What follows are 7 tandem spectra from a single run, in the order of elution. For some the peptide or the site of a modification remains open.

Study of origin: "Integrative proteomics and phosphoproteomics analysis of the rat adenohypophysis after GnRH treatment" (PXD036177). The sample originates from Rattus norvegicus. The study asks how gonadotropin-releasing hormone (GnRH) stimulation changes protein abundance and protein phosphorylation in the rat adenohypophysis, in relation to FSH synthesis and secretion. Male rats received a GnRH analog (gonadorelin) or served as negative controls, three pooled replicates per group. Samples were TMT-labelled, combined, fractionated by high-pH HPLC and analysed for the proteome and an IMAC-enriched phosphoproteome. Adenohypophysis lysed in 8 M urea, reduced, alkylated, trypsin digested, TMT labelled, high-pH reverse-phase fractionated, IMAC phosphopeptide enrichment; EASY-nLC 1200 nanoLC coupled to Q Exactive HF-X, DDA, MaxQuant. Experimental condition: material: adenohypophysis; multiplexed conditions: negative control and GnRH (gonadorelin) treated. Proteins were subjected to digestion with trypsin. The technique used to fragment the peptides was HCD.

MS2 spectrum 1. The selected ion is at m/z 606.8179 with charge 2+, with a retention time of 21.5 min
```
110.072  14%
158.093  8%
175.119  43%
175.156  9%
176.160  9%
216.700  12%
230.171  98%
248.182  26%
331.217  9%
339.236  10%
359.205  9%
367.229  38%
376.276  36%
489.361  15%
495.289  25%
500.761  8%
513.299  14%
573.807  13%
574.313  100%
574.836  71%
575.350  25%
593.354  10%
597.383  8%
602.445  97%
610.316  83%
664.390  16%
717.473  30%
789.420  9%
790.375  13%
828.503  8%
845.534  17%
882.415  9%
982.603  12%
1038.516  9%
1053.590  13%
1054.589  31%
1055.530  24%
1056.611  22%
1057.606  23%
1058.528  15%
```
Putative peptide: [+229.1629]-TYVAMNER (90%)
Mass error: +3.4 ppm
Order taken from the database: Y2-V3, M5-E7
Annotation: 158.093 y1-NH3, 175.119 y1, 230.171 cleaved tag, 331.217 b1, 593.354 b3, 664.390 b4, 882.415 y7, 1038.516 b7

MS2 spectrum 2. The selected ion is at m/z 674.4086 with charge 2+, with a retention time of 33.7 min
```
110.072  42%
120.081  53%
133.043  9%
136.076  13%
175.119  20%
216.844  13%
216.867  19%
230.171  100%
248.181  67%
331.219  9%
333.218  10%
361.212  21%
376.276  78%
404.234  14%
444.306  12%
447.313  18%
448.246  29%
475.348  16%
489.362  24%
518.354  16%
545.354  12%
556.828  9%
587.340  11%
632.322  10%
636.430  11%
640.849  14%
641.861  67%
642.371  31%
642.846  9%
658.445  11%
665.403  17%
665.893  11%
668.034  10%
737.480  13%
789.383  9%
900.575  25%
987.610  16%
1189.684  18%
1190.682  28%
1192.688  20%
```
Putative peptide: [+229.1629]-MSPATIAAK[+229.1629] (99%)
Mass error: +2.1 ppm
Order taken from the database: P3-I6
Annotation: 230.171 cleaved tag, 333.218 a1, 361.212 b1, 376.276 y1, 447.313 y2, 448.246 b2, 518.354 y3, 665.403 precursor-H2O++, 665.893 precursor-NH3++, 900.575 y7, 987.610 y8

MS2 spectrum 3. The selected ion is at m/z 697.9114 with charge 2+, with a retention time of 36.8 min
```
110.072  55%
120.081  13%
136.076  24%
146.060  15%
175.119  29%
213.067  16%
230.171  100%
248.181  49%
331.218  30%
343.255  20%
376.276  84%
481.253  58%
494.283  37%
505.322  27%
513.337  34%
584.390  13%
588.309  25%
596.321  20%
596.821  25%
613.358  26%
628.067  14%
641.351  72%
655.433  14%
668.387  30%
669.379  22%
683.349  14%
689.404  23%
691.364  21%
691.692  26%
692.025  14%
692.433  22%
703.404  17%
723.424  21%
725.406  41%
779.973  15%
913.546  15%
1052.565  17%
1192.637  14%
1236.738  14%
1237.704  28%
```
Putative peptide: [+229.1629]-LC[+57.0215]SIPIHGIR (90%)
Mass error: +1.1 ppm
Order taken from the database: C2-I4, P5-I6, H7-I9
Annotation: 110.072 H immonium, 175.119 y1, 230.171 cleaved tag, 343.255 b1, 689.404 precursor-NH3++, 692.433 y6, 703.404 b4, 913.546 b6, 1052.565 y9

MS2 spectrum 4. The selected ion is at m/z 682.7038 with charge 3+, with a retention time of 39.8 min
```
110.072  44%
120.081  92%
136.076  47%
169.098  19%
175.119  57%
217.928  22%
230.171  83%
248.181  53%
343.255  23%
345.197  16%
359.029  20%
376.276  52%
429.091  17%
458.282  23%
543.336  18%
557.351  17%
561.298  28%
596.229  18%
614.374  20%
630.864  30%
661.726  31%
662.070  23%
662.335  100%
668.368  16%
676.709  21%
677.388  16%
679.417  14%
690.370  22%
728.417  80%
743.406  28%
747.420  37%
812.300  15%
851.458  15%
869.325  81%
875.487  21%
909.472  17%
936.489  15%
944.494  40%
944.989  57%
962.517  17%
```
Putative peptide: [+229.1629]-DYTFSGLK[+229.1629]DETVGR (60%) or another sequence or form (40%)
Annotation: 120.081 F immonium, 136.076 Y immonium, 175.119 y1, 230.171 cleaved tag, 345.197 b1, 561.298 y5, 676.709 precursor-H2O+++, 677.388 b8-NH3++, 743.406 b9++, 851.458 y13++, 936.489 b13++

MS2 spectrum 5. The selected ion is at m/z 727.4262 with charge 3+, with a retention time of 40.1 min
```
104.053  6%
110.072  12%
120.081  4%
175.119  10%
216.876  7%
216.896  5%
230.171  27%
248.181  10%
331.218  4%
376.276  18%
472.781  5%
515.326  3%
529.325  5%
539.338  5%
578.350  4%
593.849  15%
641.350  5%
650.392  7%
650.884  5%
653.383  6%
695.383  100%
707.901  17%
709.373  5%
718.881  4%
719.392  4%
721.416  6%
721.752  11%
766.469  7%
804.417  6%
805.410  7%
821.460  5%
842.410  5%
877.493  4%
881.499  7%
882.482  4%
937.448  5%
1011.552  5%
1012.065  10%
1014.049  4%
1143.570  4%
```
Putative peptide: [+229.1629]-EK[+229.1629]NNLEIDLNYK[+229.1629] (99%)
Mass error: +5.1 ppm
Order taken from the database: E1-N4
Annotation: 230.171 cleaved tag, 331.218 a1, 376.276 y1, 472.781 b4++, 529.325 b5++, 539.338 y2, 593.849 b6++, 650.392 b7++, 653.383 y3, 707.901 b8++, 721.416 precursor-H2O+++, 721.752 precursor-NH3+++, 766.469 y4, 821.460 b10++, 881.499 y5

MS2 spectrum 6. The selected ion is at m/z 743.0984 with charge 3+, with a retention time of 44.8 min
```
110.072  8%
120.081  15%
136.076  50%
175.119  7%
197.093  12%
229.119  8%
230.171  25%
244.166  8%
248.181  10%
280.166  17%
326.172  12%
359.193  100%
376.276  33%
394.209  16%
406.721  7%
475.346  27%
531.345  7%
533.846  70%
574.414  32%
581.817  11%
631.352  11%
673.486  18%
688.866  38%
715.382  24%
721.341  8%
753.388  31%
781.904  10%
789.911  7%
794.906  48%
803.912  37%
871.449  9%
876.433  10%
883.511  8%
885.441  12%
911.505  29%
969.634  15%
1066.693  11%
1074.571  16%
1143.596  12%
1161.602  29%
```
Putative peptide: [+229.1629]-LEEGGPVYSPPAQVVVK[+229.1629] (99%)
Mass error: +3.1 ppm
Order taken from the database: L1-G5, P6-V7, P11-Q13
Annotation: 136.076 Y immonium, 230.171 cleaved tag, 376.276 y1, 394.209 internal-PPAQ, 475.346 y2, 533.846 y8++, 574.414 y3, 673.486 y4, 715.382 b5, 883.511 a7, 911.505 b7, 969.634 y7, 1066.693 y8, 1074.571 b8, 1143.596 b9-H2O, 1161.602 b9

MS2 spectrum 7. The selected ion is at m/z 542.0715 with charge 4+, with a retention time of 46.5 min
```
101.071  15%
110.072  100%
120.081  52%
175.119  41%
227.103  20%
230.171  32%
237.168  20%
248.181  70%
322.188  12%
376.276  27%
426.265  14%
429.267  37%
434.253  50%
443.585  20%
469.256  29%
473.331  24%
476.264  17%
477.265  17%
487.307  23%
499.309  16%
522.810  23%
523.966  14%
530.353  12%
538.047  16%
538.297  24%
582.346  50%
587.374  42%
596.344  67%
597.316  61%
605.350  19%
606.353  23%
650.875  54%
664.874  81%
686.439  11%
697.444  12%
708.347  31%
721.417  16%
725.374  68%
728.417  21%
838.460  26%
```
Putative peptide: [+229.1629]-VTGPLTAAEAPEIVGGPK[+229.1629] (90%)
Mass error: +2.8 ppm
Order taken from the database: V1-G3, P4-L5, T6-I13
Annotation: 230.171 cleaved tag, 237.168 y2++, 376.276 y1, 473.331 y2, 487.307 b3, 530.353 y3, 587.374 y4, 686.439 y5, 697.444 b5